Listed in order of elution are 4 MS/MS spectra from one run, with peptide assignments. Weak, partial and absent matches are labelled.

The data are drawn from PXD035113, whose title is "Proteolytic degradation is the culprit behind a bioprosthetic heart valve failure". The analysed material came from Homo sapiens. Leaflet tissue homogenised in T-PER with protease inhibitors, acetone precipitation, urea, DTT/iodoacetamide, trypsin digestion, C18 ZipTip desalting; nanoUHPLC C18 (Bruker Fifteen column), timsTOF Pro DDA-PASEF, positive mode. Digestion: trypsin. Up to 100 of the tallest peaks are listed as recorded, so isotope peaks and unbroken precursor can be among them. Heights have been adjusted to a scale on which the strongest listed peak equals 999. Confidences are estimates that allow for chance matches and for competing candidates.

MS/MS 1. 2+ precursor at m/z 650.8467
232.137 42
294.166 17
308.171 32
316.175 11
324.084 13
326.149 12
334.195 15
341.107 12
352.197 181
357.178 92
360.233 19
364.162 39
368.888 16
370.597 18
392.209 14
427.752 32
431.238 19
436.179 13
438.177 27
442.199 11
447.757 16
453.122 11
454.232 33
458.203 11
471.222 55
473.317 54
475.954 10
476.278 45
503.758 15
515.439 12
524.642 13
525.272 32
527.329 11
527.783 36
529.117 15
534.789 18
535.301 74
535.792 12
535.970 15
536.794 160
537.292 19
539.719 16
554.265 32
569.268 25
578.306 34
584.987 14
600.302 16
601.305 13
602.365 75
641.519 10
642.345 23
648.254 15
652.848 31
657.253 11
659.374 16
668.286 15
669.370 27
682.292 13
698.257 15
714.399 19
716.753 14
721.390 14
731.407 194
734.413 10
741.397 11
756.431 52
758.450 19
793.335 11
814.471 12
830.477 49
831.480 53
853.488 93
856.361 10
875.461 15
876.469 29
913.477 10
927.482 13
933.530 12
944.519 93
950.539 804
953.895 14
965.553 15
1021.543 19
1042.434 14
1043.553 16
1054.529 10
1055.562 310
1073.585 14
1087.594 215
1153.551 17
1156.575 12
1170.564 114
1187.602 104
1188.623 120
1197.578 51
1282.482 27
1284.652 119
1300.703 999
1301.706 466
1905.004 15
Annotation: y3 = 360.233 | y4 = 473.317 | y5 = 602.365 | y6 = 731.407 | y7 = 830.477 | y8 = 944.519 | y9^2 = 536.794 | y10 = 1187.602 | b3 = 357.178 | b4 = 471.222 | y8-NH3 = 927.482 | y9-NH3 = 1055.562 | y9-H2O^2 = 527.783 | y9^2 M+1 = 537.292
Peptide call: IDQNVEELKGR, 99%
Modifications: none; Precursor error: +0.4 ppm; Share of listed intensity explained: 22%; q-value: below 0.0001; Protein: Apolipoprotein A-IV (APOA4, P06727); Taxon: Homo sapiens

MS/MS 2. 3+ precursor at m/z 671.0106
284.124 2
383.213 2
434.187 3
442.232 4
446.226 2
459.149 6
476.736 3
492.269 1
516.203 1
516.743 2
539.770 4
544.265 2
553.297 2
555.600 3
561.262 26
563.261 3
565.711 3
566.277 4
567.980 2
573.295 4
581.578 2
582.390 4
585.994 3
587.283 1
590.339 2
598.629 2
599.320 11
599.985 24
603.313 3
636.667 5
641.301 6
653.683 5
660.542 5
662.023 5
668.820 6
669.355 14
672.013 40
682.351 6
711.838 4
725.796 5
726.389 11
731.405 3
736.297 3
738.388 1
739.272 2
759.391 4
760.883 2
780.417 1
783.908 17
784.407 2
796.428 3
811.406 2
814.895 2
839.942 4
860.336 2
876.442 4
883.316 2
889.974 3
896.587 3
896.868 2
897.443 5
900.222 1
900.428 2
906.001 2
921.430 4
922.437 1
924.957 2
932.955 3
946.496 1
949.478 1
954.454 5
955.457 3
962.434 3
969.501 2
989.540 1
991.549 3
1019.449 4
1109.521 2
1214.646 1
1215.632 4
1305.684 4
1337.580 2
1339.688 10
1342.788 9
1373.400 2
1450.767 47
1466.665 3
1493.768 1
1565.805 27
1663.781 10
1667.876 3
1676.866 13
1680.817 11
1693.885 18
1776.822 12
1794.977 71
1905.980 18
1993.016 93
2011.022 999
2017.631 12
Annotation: y5 = 590.339 | y8 = 921.430 | y11^2 = 669.355 | y12 = 1450.767 | y13 = 1565.805 | y14 = 1693.885 | y15 = 1794.977 | b4 = 446.226 | b5 = 561.262 | b10^2 = 603.313 | b13^2 = 760.883 | b14 = 1680.817 | b15^2 = 897.443 | b16^2 = 932.955 | y14-NH3 = 1676.866 | y16-H2O = 1905.980 | b14-NH3 = 1663.781 | b15-NH3 = 1776.822 | y8 M+1 = 922.437
Peptide call: SETKDLLFRDDTVC[Carbamidomethyl]LAK, 90%
Modifications: carbamidomethylation on C14; Precursor error: +0.4 ppm; Share of listed intensity explained: 17%; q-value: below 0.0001; Protein: Serotransferrin (TF, P02787); Taxon: Homo sapiens

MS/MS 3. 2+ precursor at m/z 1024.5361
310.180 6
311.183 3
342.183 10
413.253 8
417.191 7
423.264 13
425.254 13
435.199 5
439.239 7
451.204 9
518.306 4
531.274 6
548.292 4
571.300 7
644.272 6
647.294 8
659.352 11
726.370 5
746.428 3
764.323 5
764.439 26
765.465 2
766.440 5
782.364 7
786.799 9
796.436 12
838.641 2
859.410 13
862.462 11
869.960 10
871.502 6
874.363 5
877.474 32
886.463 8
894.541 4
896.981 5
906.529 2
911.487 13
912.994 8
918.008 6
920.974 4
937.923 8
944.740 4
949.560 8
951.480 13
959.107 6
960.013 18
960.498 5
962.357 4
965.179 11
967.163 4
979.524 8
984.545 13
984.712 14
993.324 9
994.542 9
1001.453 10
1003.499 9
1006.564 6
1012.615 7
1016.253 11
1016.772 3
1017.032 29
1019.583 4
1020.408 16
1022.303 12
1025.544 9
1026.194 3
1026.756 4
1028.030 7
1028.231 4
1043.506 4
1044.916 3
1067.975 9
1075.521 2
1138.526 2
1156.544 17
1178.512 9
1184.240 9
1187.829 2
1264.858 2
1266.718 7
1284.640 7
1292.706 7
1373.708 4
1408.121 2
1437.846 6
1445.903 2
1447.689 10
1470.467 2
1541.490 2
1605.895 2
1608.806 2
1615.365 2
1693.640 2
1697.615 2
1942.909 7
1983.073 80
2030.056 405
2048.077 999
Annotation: y2 = 310.180 | y3 = 423.264 | y6 = 764.439 | y8 = 949.560 | y9 = 1006.564 | y11 = 1266.718 | y16^2 = 911.487 | y17^2 = 960.013 | b4 = 435.199 | b5 = 548.292 | b7 = 782.364 | b11 = 1156.544 | b12 = 1284.640 | b16^2 = 869.960 | b17^2 = 951.480 | b4-H2O = 417.191 | b11-H2O = 1138.526 | b15-NH3 = 1608.806 | precursor = 2048.077
Peptide call: EPAHLM[Oxidation]SLFGGKPMIIYK, 90%
Modifications: oxidation on M6; Precursor error: -2.8 ppm; Share of listed intensity explained: 53%; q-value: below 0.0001; Protein: Gelsolin (GSN, P06396); Taxon: Homo sapiens

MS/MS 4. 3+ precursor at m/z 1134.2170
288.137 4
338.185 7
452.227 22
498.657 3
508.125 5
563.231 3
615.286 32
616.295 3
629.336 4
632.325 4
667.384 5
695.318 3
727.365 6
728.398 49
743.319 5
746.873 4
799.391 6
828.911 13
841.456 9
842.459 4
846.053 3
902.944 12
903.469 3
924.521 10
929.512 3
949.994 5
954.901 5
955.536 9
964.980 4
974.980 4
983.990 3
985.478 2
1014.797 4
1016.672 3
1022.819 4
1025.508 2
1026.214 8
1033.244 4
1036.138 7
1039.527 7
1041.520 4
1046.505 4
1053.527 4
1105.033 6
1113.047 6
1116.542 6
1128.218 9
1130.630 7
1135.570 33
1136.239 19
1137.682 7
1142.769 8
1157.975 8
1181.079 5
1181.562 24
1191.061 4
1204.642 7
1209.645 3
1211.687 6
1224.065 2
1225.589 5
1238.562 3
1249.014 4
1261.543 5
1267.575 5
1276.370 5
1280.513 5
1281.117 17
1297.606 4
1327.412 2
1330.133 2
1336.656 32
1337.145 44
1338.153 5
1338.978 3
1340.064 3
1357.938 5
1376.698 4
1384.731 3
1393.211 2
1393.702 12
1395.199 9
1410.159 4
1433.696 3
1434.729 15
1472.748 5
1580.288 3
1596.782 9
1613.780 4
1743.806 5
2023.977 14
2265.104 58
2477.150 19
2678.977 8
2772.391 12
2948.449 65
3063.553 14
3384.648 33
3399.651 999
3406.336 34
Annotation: y2 = 338.185 | y3 = 452.227 | y4 = 615.286 | y6 = 841.456 | y9 = 1204.642 | y11 = 1376.698 | y12 = 1433.696 | y13 = 1596.782 | y16^2 = 964.980 | y17^2 = 1046.505 | y20^2 = 1181.079 | y21^2 = 1238.562 | y23^2 = 1336.656 | b14 = 1472.748 | b17^2 = 902.944 | b23^2 = 1224.065 | b26^2 = 1393.702 | b29^2 = 1613.780 | precursor-H2O^3 = 1128.218 | y4 M+1 = 616.295 | y6 M+1 = 842.459
Peptide call: IEGSDKVPVDPATYGQFYGGDSYIILYNYR, 30%